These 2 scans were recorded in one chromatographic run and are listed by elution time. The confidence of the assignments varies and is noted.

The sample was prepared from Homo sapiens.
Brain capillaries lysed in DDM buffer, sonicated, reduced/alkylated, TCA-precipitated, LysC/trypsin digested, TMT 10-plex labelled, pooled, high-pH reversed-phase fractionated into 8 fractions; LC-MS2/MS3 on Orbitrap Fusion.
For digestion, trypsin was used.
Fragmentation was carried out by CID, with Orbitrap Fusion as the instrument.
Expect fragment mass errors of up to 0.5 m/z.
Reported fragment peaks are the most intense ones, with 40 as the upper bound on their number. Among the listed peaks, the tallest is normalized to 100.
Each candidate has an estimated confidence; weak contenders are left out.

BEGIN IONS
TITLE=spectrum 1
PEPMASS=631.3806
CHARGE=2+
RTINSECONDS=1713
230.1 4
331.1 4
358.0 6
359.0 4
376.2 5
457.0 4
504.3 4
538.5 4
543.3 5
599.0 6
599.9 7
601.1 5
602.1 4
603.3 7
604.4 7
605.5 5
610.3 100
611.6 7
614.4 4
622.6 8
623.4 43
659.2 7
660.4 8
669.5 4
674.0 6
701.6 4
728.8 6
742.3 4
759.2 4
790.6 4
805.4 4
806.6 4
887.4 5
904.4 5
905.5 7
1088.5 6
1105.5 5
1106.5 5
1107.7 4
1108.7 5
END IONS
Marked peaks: 376.2 = y1, 504.3 = y2, 603.3 = y3, 805.4 = y5, 904.4 = y6, 659.2 = b4, 887.4 = y6-NH3
Best hit: [TMT6plex]-QVSDVQK[TMT6plex] (confidence 65%)
Measured neutral mass: 1260.747 Da

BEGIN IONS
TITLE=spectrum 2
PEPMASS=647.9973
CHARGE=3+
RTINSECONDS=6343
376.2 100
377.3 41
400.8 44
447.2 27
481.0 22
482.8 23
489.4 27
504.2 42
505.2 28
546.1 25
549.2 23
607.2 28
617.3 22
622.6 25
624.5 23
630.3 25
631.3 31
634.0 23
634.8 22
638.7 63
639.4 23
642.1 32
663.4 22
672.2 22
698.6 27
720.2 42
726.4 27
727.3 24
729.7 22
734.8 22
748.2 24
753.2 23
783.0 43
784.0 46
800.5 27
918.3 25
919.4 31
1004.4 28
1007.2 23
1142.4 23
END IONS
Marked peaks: none made
Best hit: unidentified
Measured neutral mass: 1940.970 Da